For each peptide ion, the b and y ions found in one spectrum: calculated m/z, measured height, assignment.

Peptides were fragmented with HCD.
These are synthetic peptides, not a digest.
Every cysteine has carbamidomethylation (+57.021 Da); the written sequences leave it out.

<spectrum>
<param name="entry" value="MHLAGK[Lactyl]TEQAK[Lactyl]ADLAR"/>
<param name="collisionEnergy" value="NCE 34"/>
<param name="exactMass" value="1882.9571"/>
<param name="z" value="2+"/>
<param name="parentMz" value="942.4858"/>
<masses>175.12 246.16 269.11 359.24 382.19 453.23 474.27 510.25 545.30 710.37 745.42 811.41 816.46 876.97 940.46 944.52 1068.51 1073.56 1139.55 1174.61 1374.72 1431.74 1502.78 1615.86</masses>
<heights>16 4 100 24 58 11 5 4 6 8 7 3 9 5 2 11 2 11 4 31 11 41 51 31</heights>
<assignment>"y1" "y2" "b2" "y3" "b3" "b4" "y4" "b5" "y5" "b6" "y6" "b7" "y7" "y15^2" "b8" "y8" "b9" "y9" "b10" "y10" "y11" "y12" "y13" "y14"</assignment>
</spectrum>

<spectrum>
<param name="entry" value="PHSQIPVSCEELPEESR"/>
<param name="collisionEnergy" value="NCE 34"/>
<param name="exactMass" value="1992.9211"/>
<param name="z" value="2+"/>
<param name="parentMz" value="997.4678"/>
<masses>175.12 235.12 262.15 322.15 391.19 450.21 520.24 563.29 617.29 716.32 730.37 759.41 846.45 859.42 948.94 988.46 1148.49 1235.52 1264.56 1334.59 1377.65 1431.64 1544.73 1672.78 1759.82</masses>
<heights>5 47 8 4 4 22 1 17 14 1 7 1 1 3 3 5 4 9 1 3 3 100 7 3 14</heights>
<assignment>"y1" "b2" "y2" "b3" "y3" "b4" "y4" "b5" "y5" "y12^2" "y6" "b7" "b8" "y7" "y16^2" "y8" "y9" "y10" "b11" "y11" "b12" "y12" "y13" "y14" "y15"</assignment>
</spectrum>

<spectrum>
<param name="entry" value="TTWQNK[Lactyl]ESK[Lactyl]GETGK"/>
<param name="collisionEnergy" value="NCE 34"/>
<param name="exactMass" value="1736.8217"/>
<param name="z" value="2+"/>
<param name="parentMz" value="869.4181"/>
<masses>147.11 203.10 204.13 305.18 434.22 491.25 631.28 691.36 778.39 907.44 1107.55 1221.60 1349.65 1535.73</masses>
<heights>26 19 50 64 20 78 7 35 100 60 46 71 14 10</heights>
<assignment>"y1" "b2" "y2" "y3" "y4" "y5" "b5" "y6" "y7" "y8" "y9" "y10" "y11" "y12"</assignment>
</spectrum>

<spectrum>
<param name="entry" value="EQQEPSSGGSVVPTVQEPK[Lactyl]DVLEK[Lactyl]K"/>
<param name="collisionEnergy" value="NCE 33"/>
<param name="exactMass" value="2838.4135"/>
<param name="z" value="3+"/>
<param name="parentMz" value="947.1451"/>
<masses>147.11 258.11 347.23 386.17 476.27 515.21 550.81 589.36 615.33 688.42 786.33 803.45 827.95 987.40 1086.47 1100.62 1185.54 1229.66 1357.72 1456.79 1654.89</masses>
<heights>11 47 32 14 17 11 31 27 7 19 6 15 12 13 13 100 19 29 14 7 29</heights>
<assignment>"y1" "b2" "y2" "b3" "y3" "b4" "y8^2" "y4" "y9^2" "y5" "b7" "y6" "y13^2" "b10" "b11" "y8" "b12" "y9" "y10" "y11" "y13"</assignment>
</spectrum>

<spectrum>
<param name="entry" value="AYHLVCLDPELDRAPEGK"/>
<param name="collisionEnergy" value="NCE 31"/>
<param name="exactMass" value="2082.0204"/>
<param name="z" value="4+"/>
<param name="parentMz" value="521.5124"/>
<masses>147.11 204.13 235.11 292.66 329.19 333.18 371.20 372.17 372.68 386.70 429.22 430.23 443.24 485.25 486.73 501.27 507.76 535.26 556.29 584.32 613.80 657.37 670.35 744.35 750.36 772.39 799.90 856.44 857.43 885.48 940.45 972.46 1014.52 1111.57 1226.60</masses>
<heights>9 22 2 2 3 2 21 16 10 1 2 6 9 24 3 3 6 1 100 25 17 7 3 20 1 6 2 1 4 10 1 2 6 2 1</heights>
<assignment>"y1" "y2" "b2" "b5^2" "y6^2" "y3" "y10^3" "b3" "b6^2" "y7^2" "b7^2" "y4" "y8^2" "b4" "b8^2" "y5" "y9^2" "b9^2" "y10^2" "b5" "y11^2" "y6" "y12^2" "b6" "y13^2" "y7" "y14^2" "y15^2" "b7" "y8" "b16^2" "b8" "y9" "y10" "y11"</assignment>
</spectrum>

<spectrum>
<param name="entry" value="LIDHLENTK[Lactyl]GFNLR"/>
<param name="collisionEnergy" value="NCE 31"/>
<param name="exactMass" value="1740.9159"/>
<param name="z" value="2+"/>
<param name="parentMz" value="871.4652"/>
<masses>175.12 227.18 288.20 342.20 402.25 479.26 549.31 575.80 592.35 597.31 606.34 632.34 700.87 721.39 727.87 758.38 784.41 806.45 814.92 835.43 907.50 936.48 1021.54 1136.59 1150.59 1263.67 1340.68 1400.73 1454.73 1515.76 1567.81 1628.84</masses>
<heights>38 8 10 10 12 51 5 1 18 3 32 3 49 19 1 22 2 42 14 8 19 21 38 7 100 51 1 4 1 19 2 1</heights>
<assignment>"y1" "b2" "y2" "b3" "y3" "b4" "y4" "y9^2" "b5" "b10^2" "y5" "y10^2" "y11^2" "b6" "b12^2" "y12^2" "b13^2" "y6" "y13^2" "b7" "y7" "b8" "y8" "b9" "y9" "y10" "b11" "y11" "b12" "y12" "b13" "y13"</assignment>
</spectrum>

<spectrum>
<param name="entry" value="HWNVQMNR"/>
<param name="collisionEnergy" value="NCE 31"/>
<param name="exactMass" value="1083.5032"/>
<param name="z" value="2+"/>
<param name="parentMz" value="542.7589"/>
<masses>175.12 289.16 324.15 333.16 398.68 420.20 438.19 474.23 537.26 548.26 647.33 761.37 796.36 910.40 947.45</masses>
<heights>45 1 60 4 1 11 4 5 4 12 22 100 2 1 81</heights>
<assignment>"y1" "y2" "b2" "b5^2" "b6^2" "y3" "b3" "y7^2" "b4" "y4" "y5" "y6" "b6" "b7" "y7"</assignment>
</spectrum>